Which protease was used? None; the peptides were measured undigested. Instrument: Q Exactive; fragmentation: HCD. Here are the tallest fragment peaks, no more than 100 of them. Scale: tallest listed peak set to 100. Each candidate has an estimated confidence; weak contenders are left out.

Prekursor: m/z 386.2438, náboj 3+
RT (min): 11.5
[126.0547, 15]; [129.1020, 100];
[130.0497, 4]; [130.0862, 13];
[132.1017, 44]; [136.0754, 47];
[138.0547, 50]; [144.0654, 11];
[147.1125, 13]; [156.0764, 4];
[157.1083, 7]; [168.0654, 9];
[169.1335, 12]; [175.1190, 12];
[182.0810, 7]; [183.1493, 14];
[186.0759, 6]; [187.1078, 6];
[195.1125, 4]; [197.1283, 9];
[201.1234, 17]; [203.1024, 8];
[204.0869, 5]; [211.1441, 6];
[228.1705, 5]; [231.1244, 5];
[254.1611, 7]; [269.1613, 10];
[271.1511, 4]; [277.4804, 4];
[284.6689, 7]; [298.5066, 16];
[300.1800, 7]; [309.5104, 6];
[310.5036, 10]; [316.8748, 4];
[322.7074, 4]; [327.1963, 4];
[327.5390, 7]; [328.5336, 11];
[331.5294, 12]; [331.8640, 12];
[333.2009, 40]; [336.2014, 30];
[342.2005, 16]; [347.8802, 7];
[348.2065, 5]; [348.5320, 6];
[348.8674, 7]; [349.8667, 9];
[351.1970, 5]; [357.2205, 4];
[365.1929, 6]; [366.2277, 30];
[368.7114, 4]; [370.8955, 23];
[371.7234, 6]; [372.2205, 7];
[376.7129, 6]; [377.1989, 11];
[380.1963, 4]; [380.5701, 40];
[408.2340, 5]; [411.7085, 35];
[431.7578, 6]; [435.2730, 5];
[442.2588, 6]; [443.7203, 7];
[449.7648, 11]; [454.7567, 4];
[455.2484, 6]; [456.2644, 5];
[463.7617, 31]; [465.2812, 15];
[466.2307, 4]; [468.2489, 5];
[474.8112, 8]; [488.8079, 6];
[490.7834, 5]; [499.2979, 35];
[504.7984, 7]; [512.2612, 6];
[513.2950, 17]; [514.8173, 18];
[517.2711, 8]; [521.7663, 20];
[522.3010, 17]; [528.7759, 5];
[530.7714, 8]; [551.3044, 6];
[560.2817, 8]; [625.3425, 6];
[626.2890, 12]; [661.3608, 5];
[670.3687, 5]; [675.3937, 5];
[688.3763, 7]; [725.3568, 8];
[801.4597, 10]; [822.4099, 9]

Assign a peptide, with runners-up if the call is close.
KVKLKYQHL
Confidence: 99%

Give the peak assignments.
Imm-Y 136.0754
y1+ 132.1017
p-NH3+++ 380.5701
y8++ 514.8173
y7++ 465.2812
y6+ 801.4597
y2+ 269.1613
y4+ 560.2817
b8-NH3++ 504.7984
y5+ 688.3763
b2-NH3+ 211.1441
b2+ 228.1705
y3-NH3+ 380.1963

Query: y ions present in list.
y1, y2, y4, y5, y6, y7 and y8.

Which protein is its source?
E3 ubiquitin-protein ligase ARIH1 (ARIH1, Q9Y4X5), residues 253 to 261.

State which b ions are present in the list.
b2.

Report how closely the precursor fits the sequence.
By calculation the m/z is 386.2449, which means an error of -2.8 ppm.